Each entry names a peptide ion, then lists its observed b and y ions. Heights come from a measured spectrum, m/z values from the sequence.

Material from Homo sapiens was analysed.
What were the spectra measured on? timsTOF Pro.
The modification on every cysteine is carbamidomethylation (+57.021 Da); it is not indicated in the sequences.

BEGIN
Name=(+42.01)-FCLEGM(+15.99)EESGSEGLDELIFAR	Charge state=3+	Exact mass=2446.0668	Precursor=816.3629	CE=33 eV
m/e,I(rel),Annotation
246.156,85,y2
393.224,95,y3
488.777,49,y8++
506.309,49,y4
619.393,74,y5
625.325,76,y11++
697.352,100,y13++
748.435,43,y6
863.462,92,y7
976.546,79,y8
1033.568,47,y9
1162.610,35,y10
1393.696,6,y13
END

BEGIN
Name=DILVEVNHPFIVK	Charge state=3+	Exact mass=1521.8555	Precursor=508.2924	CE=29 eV
m/e,I(rel),Annotation
229.118,86,b2
359.265,29,y3
506.334,38,y4
603.386,100,y5
647.880,83,y11++
740.445,47,y6
854.488,65,y7
953.557,73,y8
1082.599,38,y9
1181.668,28,y10
END

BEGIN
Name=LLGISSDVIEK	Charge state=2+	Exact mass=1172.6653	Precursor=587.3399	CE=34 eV
m/e,I(rel),Annotation
227.175,7,b2
276.155,5,y2
284.197,19,b3
389.239,10,y3
397.281,1,b4
484.313,2,b5
488.308,11,y4
571.345,1,b6
603.335,6,y5
686.372,2,b7
690.367,12,y6
777.399,69,y7
785.440,2,b8
890.483,10,y8
898.524,1,b9
947.504,100,y9
1027.567,1,b10
1060.589,13,y10
END

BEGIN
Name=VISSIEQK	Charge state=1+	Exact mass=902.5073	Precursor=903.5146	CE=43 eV
m/e,I(rel),Annotation
300.192,74,b3
404.214,100,y3
500.308,38,b5
604.330,55,y5
629.350,44,b6
691.362,35,y6
757.409,58,b7
804.446,54,y7
END

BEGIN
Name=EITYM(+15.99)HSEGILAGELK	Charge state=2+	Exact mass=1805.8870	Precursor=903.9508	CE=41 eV
m/e,I(rel),Annotation
344.182,69,b3
389.239,69,y3
446.261,100,y4
630.382,82,y6
800.488,57,y8
1016.562,75,y10
1064.435,44,b9
1153.621,57,y11
1290.604,75,b11
END

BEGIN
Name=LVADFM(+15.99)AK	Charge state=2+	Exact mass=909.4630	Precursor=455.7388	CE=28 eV
m/e,I(rel),Annotation
213.160,47,b2
218.150,42,y2
512.254,92,y4
627.281,72,y5
698.318,71,y6
797.386,100,y7
END

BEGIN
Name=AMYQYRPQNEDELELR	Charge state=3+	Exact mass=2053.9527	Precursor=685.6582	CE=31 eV
m/e,I(rel),Annotation
288.203,100,y2
417.246,61,y3
621.802,39,y10++
699.852,40,y11++
774.399,33,y6
781.384,44,y12++
813.371,52,b6
845.413,45,y13++
926.945,65,y14++
992.465,44,y15++
1145.543,21,y9
1242.596,20,y10
END

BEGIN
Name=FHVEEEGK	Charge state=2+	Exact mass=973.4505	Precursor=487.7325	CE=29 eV
m/e,I(rel),Annotation
204.134,33,y2
285.135,100,b2
333.177,48,y3
384.203,19,b3
462.219,25,y4
513.246,33,b4
591.262,91,y5
642.288,18,b5
690.330,52,y6
771.331,21,b6
827.389,24,y7
828.352,19,b7
END

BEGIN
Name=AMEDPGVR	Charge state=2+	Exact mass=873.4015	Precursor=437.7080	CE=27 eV
m/e,I(rel),Annotation
331.209,49,y3
428.262,100,y4
543.289,24,y5
672.331,63,y6
803.372,15,y7
END

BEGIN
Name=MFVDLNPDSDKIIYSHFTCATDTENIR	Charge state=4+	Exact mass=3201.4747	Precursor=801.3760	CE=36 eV
m/e,I(rel),Annotation
279.116,65,b2
402.246,47,y3
493.212,53,b4
632.336,100,y5
688.332,40,b12++
744.874,59,b13++
747.363,24,y6
848.411,42,y7
914.420,34,y15++
919.448,53,y8
1079.479,39,y9
1180.526,30,y10
1242.079,31,y21++
END